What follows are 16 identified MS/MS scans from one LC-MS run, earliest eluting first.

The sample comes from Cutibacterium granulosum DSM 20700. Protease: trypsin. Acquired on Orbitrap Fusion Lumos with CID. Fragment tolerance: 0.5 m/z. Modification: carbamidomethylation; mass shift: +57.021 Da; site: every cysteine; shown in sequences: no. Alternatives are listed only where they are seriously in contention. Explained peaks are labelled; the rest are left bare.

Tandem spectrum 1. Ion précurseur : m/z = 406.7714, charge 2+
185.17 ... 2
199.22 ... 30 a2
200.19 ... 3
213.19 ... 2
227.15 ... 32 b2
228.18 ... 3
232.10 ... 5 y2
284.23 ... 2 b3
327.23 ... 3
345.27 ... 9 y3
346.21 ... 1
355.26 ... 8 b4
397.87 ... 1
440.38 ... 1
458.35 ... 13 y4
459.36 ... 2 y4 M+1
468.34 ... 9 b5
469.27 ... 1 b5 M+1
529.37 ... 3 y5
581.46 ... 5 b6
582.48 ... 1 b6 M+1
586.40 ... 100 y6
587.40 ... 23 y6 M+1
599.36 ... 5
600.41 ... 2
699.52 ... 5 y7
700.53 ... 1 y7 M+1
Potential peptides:
1. ILGALLGR, probability 0.99
Share of listed intensity explained: 91% | Order not shown by the fragments: G7-R8

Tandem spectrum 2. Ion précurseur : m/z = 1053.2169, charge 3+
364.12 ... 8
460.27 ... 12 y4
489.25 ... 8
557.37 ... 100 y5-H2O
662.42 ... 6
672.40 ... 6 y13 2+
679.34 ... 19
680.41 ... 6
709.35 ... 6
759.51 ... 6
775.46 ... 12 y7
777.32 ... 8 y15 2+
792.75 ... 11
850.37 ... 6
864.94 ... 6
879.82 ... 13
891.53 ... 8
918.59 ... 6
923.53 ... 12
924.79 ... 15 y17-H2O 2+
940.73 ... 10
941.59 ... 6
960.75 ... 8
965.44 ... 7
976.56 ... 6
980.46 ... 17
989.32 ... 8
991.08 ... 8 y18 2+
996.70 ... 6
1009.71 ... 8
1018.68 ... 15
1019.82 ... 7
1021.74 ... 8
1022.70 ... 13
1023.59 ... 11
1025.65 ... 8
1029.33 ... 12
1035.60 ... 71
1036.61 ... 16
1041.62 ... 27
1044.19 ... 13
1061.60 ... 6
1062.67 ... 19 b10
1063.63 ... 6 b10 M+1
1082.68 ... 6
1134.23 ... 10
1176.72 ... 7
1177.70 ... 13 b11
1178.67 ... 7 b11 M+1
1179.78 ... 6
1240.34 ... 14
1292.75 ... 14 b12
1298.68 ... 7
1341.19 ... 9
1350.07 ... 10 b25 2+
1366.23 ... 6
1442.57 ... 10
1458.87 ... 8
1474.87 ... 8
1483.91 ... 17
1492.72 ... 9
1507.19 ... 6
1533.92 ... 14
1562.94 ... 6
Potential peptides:
1. RSHGVVLVVDDDRRPLGLVSPDEADGIDR, probability 0.90
Share of listed intensity explained: 30% | Order not shown by the fragments: R1-D10, P15-L16, G17-D22, E23-D25, G26-R29

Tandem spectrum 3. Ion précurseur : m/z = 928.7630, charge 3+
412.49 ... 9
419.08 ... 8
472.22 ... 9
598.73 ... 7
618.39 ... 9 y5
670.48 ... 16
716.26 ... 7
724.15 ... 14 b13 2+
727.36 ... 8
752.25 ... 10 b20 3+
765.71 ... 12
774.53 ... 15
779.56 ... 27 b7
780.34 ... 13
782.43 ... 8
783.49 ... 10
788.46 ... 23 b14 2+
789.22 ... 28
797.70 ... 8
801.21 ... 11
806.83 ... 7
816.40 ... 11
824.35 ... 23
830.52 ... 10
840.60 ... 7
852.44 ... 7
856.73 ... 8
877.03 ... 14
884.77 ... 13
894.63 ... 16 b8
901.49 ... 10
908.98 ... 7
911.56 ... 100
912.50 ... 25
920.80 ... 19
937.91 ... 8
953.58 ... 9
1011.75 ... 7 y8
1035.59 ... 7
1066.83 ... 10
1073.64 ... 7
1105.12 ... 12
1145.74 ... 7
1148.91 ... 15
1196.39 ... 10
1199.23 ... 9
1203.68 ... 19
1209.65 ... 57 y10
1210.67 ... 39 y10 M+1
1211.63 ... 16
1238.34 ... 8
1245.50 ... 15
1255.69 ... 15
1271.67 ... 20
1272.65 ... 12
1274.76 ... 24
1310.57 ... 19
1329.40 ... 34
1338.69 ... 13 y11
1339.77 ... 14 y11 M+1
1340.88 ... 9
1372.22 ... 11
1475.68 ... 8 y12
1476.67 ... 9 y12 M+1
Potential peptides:
1. KFLTSSDDGWTAHEPTETYSWTPK, probability 0.90
Share of listed intensity explained: 26% | Order not shown by the fragments: K1-D7, G9-A12, P15-T16, E17-Y19, W21-K24

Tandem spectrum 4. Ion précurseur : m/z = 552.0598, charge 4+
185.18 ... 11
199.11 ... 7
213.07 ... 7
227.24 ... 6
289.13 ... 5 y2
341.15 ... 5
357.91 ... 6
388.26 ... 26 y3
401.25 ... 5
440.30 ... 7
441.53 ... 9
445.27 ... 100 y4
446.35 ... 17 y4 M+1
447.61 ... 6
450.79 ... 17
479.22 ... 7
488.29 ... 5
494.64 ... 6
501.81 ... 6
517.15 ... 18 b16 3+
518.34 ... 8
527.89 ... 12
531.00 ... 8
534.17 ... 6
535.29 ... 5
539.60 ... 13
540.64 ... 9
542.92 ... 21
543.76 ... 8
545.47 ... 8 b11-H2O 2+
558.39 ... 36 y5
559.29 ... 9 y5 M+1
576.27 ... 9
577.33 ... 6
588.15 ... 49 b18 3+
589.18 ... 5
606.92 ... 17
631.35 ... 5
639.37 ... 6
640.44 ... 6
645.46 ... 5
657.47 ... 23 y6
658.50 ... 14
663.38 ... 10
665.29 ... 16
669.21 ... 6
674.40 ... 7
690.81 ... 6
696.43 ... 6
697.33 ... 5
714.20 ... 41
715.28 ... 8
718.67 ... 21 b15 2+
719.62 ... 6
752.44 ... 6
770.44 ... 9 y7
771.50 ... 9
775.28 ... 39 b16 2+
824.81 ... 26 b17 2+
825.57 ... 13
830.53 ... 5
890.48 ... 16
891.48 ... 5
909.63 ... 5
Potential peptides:
1. KVGHAGTLDPMATGVLVIGVNR, probability 0.90
Share of listed intensity explained: 47% | Order not shown by the fragments: K1-V15, N21-R22

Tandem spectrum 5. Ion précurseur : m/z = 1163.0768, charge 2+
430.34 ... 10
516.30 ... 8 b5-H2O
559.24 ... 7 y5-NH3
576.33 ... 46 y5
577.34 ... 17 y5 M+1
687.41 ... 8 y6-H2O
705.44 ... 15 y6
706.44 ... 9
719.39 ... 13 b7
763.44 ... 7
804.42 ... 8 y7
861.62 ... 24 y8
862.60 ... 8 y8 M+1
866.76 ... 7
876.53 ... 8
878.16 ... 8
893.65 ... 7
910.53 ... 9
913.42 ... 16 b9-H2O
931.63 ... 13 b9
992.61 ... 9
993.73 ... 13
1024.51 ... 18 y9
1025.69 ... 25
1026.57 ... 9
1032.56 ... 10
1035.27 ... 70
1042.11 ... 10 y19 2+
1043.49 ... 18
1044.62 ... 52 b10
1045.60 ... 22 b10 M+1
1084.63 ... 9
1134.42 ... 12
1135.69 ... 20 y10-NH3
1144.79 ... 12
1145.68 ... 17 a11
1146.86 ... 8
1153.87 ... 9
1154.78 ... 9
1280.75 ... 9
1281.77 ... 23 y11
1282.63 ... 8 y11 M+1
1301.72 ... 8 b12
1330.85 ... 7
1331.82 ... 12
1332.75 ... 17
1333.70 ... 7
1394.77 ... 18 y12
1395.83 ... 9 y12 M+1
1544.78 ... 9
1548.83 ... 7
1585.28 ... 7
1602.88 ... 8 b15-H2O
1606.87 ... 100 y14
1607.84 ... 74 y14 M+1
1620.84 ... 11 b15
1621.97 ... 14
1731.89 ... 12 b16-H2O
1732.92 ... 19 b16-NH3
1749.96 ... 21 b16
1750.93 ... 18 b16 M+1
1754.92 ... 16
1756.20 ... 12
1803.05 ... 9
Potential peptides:
1. ELGFSGKPDIEQYGVEPFNAK, probability 0.90
Share of listed intensity explained: 62% | Order not shown by the fragments: E1-L2, G3-K7, P8-D9, E11-Q12, P17-K21

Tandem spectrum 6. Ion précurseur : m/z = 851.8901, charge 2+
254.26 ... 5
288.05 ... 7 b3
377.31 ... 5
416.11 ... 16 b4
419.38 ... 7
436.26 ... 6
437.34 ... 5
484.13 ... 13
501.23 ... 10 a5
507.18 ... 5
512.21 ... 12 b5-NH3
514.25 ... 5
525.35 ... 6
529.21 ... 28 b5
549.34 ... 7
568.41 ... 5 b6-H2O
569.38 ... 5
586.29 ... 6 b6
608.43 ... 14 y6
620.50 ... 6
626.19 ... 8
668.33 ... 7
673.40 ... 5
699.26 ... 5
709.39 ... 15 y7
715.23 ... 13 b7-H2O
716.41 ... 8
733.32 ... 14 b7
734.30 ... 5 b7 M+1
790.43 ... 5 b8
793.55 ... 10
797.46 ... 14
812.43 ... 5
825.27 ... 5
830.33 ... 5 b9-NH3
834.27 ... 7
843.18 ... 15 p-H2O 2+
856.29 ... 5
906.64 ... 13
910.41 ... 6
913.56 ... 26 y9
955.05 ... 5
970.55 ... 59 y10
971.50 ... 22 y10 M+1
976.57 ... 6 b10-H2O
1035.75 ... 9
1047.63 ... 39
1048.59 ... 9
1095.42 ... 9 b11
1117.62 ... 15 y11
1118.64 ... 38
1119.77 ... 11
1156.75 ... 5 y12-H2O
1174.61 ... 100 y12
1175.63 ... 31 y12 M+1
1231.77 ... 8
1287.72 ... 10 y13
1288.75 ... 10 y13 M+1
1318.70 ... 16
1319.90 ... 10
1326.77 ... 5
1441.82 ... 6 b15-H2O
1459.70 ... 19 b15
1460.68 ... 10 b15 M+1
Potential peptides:
1. DGDQIGFGGFTGSGYPK, probability 0.99
Share of listed intensity explained: 61% | Order not shown by the fragments: D1-D3, G9-F10, G12-Y15, P16-K17

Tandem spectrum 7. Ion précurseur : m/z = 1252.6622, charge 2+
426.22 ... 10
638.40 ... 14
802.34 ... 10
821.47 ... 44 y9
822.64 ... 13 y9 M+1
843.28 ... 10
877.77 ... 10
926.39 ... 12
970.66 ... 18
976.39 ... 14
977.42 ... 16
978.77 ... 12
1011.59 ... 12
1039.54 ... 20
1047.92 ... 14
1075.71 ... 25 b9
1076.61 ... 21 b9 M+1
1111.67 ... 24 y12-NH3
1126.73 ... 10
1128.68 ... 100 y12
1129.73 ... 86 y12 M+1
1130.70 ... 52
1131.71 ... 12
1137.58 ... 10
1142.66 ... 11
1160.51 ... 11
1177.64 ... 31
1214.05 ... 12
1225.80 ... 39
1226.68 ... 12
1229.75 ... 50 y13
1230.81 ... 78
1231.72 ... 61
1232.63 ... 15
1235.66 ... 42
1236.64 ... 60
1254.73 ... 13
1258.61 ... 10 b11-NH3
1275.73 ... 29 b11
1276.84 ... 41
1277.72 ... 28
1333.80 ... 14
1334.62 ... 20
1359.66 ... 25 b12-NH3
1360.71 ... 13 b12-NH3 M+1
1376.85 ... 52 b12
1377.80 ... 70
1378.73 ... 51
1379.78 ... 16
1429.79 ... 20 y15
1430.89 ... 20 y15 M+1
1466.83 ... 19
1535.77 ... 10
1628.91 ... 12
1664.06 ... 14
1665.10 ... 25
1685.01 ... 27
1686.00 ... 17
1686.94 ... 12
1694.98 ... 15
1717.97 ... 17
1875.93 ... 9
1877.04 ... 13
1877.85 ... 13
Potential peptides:
1. RYDAELEVVTVTPPLPAGATGGYK, probability 0.90
Share of listed intensity explained: 33% | Order not shown by the fragments: R1-V9, T10-V11, P13-L15, P16-K24

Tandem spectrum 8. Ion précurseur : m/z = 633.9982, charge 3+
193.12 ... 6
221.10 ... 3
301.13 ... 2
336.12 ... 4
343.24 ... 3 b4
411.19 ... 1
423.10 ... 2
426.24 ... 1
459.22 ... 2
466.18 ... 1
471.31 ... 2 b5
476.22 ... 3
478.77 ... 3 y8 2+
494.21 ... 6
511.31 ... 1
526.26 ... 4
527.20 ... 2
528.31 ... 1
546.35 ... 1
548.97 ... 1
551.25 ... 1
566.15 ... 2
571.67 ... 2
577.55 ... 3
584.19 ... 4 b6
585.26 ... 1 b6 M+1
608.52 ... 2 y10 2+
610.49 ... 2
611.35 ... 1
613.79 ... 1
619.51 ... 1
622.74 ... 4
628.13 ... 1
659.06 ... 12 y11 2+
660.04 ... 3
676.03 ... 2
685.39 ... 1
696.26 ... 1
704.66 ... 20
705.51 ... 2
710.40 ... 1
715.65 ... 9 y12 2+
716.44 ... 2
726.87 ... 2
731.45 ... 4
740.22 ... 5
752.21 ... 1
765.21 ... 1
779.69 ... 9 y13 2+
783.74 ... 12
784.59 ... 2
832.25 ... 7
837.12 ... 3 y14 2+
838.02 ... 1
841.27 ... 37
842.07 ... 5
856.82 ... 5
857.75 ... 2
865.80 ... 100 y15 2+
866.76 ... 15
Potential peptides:
1. AVGDQLTCVFVDHGLLR, probability 0.99
Share of listed intensity explained: 44% | Order not shown by the fragments: A1-V2, C8-V9, F10-R17

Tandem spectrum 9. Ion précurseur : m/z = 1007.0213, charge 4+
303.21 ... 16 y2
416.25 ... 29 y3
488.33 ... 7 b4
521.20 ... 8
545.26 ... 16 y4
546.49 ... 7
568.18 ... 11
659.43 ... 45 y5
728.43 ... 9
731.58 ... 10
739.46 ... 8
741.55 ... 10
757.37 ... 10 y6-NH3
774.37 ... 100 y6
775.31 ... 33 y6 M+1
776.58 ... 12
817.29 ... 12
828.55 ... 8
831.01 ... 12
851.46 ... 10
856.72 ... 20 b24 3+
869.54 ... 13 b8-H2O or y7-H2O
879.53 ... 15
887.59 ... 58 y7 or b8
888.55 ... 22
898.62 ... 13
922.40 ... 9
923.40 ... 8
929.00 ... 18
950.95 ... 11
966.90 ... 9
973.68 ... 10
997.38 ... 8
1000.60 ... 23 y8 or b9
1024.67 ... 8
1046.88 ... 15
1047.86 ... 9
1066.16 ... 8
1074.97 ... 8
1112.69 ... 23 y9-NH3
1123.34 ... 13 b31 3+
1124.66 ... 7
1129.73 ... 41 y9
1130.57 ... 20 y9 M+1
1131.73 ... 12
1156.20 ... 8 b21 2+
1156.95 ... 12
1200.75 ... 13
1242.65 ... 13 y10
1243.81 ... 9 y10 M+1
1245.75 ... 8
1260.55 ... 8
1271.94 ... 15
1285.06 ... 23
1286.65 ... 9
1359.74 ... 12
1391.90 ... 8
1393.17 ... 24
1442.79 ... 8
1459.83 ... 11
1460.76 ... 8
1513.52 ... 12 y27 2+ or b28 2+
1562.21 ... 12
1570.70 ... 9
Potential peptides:
1. RFALPNSTILIHQPAMGQATYGQATDIEILDNEIQR, probability 0.90
Share of listed intensity explained: 51% | Order not shown by the fragments: R1-L4, P5-Y21, G22-A24, T25-D26, E28-L30, Q35-R36

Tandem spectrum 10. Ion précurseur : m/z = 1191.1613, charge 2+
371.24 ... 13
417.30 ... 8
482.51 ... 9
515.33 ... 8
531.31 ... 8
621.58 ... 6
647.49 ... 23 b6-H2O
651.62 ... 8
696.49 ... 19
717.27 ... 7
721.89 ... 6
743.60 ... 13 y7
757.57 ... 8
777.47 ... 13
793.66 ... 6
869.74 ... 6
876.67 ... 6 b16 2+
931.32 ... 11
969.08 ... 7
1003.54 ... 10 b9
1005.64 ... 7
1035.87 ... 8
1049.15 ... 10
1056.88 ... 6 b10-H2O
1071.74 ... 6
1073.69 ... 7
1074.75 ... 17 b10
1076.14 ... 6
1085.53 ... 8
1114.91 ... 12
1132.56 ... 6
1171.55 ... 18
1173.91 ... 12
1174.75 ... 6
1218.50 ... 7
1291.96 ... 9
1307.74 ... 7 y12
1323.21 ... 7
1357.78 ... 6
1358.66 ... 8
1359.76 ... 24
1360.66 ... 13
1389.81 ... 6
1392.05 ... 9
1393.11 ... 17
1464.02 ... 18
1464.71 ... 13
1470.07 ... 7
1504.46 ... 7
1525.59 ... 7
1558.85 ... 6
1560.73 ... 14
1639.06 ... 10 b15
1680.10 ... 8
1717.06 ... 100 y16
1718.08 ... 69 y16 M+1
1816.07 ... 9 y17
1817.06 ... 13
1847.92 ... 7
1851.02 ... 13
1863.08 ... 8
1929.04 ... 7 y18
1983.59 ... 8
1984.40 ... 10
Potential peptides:
1. THTILVPQLATYQTAIAEAALR, probability 0.90
Share of listed intensity explained: 36% | Order not shown by the fragments: T1-I4, P7-L9, T11-A15, A17-R22

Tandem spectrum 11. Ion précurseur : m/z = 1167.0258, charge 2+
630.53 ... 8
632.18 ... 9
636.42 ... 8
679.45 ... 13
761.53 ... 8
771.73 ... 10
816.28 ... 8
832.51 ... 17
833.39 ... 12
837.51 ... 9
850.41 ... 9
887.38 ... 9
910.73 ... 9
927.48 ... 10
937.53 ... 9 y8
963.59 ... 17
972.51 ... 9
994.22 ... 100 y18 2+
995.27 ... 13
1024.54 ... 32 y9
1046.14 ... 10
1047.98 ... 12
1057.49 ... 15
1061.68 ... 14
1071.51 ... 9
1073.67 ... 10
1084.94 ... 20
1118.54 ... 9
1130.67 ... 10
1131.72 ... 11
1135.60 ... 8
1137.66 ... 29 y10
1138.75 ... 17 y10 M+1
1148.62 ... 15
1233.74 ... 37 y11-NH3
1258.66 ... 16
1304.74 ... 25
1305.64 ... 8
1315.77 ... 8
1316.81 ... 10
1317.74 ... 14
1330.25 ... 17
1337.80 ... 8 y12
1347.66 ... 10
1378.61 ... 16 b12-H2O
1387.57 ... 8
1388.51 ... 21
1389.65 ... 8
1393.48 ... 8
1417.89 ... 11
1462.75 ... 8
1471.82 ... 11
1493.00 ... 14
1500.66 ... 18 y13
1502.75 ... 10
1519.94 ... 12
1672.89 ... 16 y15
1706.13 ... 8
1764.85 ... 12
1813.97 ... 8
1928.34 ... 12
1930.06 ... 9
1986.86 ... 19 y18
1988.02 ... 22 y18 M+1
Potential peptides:
1. WCPGCGDYSILSTFQGM(ox)LPK, probability 0.90
Share of listed intensity explained: 36% | Order not shown by the fragments: W1-C2, P3-C5, G6-D7, S9-I10, T13-K20

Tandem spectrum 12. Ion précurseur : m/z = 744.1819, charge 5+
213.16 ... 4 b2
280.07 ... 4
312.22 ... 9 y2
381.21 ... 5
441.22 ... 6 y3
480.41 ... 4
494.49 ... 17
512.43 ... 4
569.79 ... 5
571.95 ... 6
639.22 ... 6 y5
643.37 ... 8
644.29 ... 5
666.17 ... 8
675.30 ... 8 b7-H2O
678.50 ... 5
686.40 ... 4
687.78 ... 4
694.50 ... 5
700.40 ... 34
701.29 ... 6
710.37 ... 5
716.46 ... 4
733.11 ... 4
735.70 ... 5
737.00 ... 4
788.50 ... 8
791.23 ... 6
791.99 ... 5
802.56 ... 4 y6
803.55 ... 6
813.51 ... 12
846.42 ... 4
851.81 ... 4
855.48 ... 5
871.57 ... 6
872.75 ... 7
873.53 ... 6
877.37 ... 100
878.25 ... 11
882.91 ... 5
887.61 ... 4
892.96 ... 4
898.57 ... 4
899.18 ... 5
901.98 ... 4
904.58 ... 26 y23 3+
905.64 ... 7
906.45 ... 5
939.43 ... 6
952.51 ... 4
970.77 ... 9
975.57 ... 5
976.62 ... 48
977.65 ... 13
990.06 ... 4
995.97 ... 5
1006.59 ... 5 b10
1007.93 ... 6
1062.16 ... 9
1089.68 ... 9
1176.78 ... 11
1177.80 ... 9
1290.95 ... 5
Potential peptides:
1. VLSAQGHTVIPQNHIGDWGTQFGMLVQYVVEHR, probability 0.90
Share of listed intensity explained: 12% | Order not shown by the fragments: V1-L2, S3-I10, P11-Q27, H32-R33

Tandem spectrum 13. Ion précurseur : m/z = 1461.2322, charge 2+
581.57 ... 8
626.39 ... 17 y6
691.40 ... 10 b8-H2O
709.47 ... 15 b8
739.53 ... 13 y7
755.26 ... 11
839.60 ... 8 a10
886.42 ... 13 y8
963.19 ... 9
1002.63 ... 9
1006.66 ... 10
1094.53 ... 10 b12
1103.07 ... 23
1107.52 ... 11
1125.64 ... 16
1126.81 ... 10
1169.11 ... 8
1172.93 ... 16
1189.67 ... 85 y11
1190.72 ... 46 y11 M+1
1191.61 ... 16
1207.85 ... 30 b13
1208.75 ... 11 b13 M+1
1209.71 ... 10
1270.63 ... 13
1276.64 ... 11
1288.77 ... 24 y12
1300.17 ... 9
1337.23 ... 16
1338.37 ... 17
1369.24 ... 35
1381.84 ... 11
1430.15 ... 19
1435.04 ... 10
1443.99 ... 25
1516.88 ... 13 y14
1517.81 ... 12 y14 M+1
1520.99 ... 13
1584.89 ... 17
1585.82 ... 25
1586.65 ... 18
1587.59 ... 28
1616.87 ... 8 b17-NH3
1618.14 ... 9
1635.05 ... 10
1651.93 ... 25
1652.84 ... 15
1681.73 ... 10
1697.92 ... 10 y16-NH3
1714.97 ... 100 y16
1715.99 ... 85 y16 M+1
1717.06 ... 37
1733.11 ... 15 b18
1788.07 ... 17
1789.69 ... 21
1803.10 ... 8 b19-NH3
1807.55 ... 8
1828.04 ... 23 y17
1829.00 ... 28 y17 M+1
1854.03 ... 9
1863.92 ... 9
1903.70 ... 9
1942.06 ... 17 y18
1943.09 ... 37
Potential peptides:
1. GGAPSPEIGTLNLPTEVVSSEFLTM(ox)SGSK, probability 0.90
Share of listed intensity explained: 48% | Order not shown by the fragments: G1-I8, G9-L11, P14-T15, E16-V17, S19-E21, T24-K29

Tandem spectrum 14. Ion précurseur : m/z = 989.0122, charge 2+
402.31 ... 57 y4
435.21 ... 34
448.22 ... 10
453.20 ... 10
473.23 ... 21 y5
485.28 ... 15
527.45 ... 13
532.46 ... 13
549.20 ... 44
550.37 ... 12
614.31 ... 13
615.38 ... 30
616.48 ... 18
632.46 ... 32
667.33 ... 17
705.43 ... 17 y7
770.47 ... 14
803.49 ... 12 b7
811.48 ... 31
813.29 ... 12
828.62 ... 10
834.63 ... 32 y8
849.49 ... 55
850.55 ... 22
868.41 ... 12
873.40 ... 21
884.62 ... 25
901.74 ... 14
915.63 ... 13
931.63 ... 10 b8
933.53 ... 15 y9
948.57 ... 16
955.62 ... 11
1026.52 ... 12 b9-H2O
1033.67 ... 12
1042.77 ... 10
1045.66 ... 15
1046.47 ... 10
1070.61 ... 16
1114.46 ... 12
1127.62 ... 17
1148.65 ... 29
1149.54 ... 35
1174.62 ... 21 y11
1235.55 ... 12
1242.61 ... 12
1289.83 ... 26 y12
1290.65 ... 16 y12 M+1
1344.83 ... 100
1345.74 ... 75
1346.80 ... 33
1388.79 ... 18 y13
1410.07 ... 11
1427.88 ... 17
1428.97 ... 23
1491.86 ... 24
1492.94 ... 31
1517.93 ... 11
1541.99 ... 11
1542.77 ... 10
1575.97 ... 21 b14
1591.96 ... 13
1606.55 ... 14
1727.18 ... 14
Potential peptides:
1. ELFAQVDQIVETMAPTGK, probability 0.90
2. DLAANFPVSLVNSVNPYR with an M+1 precursor, probability 0.05
More than one sequence is compatible with the scan.
Share of listed intensity explained: 20% | Order not shown by the fragments: E1-Q5, T12-M13, P15-K18

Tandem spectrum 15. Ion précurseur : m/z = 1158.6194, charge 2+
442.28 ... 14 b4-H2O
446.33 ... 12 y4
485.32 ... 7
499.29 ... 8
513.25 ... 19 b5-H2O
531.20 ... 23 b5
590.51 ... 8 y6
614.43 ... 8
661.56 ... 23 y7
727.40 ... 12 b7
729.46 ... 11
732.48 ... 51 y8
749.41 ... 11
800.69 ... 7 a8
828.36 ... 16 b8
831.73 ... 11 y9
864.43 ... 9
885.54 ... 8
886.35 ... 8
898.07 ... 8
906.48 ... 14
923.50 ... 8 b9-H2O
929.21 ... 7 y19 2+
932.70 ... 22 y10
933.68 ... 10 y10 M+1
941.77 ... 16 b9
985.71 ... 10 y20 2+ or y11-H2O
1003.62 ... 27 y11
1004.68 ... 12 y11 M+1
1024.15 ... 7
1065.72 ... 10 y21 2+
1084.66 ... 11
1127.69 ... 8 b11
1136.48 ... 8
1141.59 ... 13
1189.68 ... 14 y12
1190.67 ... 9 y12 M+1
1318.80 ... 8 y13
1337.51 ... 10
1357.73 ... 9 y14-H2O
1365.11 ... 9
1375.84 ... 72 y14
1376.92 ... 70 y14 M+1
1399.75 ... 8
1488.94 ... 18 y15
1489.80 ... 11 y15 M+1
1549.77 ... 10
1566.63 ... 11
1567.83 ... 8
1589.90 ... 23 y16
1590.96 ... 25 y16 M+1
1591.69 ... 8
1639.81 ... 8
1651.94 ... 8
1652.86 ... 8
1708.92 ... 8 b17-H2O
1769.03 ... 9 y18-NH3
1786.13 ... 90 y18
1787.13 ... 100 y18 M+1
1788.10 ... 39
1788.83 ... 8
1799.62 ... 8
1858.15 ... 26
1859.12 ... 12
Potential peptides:
1. SVCIAPVTIGEWATVAAGSVVTK, probability 0.99
Share of listed intensity explained: 72% | Order not shown by the fragments: S1-V2, C3-I4, P6-V7, G18-S19, V20-K23

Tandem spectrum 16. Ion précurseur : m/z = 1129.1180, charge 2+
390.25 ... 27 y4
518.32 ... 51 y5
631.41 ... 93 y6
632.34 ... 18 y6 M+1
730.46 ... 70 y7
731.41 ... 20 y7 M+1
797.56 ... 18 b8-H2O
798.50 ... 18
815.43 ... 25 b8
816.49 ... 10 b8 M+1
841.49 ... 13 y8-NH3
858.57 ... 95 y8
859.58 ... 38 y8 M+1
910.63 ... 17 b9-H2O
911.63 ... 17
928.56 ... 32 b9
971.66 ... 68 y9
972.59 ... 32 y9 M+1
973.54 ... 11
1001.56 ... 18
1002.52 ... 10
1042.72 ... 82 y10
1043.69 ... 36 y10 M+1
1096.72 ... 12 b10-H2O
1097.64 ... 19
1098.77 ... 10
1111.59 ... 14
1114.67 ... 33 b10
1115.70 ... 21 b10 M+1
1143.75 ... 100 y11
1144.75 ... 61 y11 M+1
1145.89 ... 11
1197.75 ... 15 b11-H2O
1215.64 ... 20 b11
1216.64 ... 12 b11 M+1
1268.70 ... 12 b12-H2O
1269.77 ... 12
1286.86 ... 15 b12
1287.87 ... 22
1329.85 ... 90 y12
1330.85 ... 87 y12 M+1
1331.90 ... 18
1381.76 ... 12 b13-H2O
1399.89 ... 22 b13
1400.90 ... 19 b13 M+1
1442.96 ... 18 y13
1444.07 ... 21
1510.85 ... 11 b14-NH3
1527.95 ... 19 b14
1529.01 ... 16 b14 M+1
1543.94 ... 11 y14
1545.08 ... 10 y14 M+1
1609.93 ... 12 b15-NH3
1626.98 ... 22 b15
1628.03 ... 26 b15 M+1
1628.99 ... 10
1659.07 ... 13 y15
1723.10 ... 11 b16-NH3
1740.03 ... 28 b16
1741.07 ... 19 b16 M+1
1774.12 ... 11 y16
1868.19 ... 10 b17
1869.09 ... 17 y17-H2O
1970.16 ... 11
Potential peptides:
1. LISGLDDTLWTALQVLQTGGR, probability 0.99
Share of listed intensity explained: 87% | Order not shown by the fragments: L1-L5, T18-R21